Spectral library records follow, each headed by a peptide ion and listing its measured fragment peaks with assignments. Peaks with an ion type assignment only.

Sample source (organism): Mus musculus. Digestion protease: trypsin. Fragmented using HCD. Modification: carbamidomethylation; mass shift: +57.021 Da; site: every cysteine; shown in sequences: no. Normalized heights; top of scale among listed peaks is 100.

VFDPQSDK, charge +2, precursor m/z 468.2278
101.072 9 Q immonium
120.081 100 F immonium
129.103 17 y1-H2O
130.087 10 y1-NH3
147.113 19 y1
185.092 2 internal-DP-CO
198.124 5 internal-PQ-CO
213.087 2 internal-DP
219.150 56 a2
226.119 22 internal-PQ
230.114 2 y4-H2O(2+)
235.108 2 internal-FD-CO
247.144 10 b2
262.140 4 y2
263.103 4 internal-FD
287.645 6 y5(2+)
295.140 2 internal-PQS-H2O
313.151 12 internal-PQS
331.124 2 internal-QSD
341.146 4 internal-DPQ
349.172 34 y3
428.178 20 internal-DPQS
459.220 5 b4
460.203 12 y4-NH3
477.231 2 y4
556.273 7 y5-H2O
574.284 96 y5
671.299 2 y6-H2O
689.311 15 y6
836.379 8 y7
ID confidence: 0.99

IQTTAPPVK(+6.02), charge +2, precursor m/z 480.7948
101.071 4 Q immonium
135.122 20 y1-H2O
136.106 14 y1-NH3
153.133 19 y1
214.155 2 a2
225.124 12 b2-NH3
242.150 17 b2
252.201 3 y2
294.181 15 internal-PPV
349.254 17 y3
415.248 7 y8-H2O(2+)
428.296 7 y4-H2O
446.307 100 y4
517.341 6 y5
618.390 7 y6
719.440 28 y7
830.471 7 y8-NH3
847.498 2 y8
ID confidence: 0.99

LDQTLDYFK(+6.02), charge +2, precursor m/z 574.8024
84.045 11 Q-NH3 immonium
86.097 100 L/I immonium
88.040 1 D immonium
101.072 21 Q immonium
120.081 17 F immonium
135.123 12 y1-H2O
136.076 20 Y immonium
136.107 12 y1-NH3
153.133 20 y1
187.144 3 internal-TL-CO
201.124 18 a2
215.139 4 internal-TL
229.119 14 b2
244.093 7 internal-DQ
251.103 9 internal-DY-CO
279.098 4 internal-DY
282.191 3 y2-H2O
283.146 4 internal-YF-CO
300.202 15 y2
311.139 2 internal-YF
327.131 4 internal-DQT-H2O
330.167 7 internal-TLD
345.140 4 internal-DQT
392.182 4 internal-LDY
440.216 6 b4-H2O
441.199 6 b4-NH3
451.742 4 y7-H2O(2+)
458.227 1 b4
463.264 14 y3
493.229 1 internal-TLDY
578.294 14 y4
691.379 8 y5
792.426 8 y6
902.471 2 y7-H2O
903.457 6 y7-NH3
1035.502 4 y8
ID confidence: 0.99